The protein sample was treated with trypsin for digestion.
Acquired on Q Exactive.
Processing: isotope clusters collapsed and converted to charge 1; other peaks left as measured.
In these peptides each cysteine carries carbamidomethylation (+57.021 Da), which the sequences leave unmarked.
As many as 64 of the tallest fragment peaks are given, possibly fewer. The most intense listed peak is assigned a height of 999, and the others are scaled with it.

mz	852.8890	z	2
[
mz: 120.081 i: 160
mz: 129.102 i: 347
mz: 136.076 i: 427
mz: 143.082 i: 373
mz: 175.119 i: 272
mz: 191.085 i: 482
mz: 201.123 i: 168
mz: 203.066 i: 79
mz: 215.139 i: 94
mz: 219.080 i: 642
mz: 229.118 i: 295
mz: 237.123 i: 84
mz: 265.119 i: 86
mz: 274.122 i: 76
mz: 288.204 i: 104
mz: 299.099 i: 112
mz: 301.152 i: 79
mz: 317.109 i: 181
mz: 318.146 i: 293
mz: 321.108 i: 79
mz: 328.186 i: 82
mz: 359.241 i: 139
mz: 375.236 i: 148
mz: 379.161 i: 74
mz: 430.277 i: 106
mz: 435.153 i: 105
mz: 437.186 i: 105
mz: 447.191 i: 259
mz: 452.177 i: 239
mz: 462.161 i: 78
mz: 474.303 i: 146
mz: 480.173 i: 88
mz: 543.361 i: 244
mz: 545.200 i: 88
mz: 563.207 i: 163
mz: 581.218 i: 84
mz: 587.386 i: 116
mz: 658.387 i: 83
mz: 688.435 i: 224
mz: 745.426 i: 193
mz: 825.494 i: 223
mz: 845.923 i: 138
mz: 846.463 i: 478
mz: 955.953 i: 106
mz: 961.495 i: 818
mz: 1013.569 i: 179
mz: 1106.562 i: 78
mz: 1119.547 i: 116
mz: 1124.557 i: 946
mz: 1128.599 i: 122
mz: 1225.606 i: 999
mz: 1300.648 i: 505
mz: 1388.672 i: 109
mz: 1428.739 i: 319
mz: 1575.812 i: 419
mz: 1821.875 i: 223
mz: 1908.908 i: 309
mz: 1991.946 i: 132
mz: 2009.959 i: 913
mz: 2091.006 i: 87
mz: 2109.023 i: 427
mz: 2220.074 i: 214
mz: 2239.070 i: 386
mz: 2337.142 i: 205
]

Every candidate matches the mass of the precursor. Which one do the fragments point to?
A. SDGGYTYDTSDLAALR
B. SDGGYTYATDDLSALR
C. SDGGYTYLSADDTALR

Best fit: A

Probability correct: 99%
Peak labels: 175.119: y1, 288.204: y2, 359.241: y3, 430.277: y4, 543.361: y5, 658.387: y6, 745.426: y7, 846.463: y8, 961.495: y9, 1124.557: y10, 1225.606: y11, 1388.672: y12, 203.066: b2, 317.109: b4, 480.173: b5, 581.218: b6, 299.099: b4-H2O, 462.161: b5-H2O, 563.207: b6-H2O, 452.177: a5, 379.161: internal GGYT, 136.076: Imm-Y